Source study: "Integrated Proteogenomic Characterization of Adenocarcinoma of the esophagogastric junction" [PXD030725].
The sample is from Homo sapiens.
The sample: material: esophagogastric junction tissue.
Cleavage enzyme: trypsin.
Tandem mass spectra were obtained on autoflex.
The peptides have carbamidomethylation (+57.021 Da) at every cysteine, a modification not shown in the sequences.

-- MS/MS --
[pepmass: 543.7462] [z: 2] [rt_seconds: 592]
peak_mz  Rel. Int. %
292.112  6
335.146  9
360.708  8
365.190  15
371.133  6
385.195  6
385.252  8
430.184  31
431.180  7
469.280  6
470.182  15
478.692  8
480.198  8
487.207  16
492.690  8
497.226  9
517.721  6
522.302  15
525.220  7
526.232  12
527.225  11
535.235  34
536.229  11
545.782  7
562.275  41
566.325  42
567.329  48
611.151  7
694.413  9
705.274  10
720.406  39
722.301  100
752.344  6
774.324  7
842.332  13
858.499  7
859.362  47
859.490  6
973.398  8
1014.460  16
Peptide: LNHCNLCR, confident, 99%
Error: -7.4 ppm
Intensity explained: 52%
Backbone bonds with an ion: 5 of 7
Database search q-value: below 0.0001
Protein match: Dynamin-like GTPase OPA1, mitochondrial (OPA1, O60313)
Marked peaks:
y5: 722.301
y6: 859.362
y4: 562.275
parent-NH3++: 535.235
y6++: 430.184
y7++: 487.207
b3: 365.190
y6-NH3: 842.332
y5-NH3: 705.274
y2: 335.146
a4: 497.226
y7: 973.398
y7-NH3++: 478.692
b4: 525.220
b6: 752.344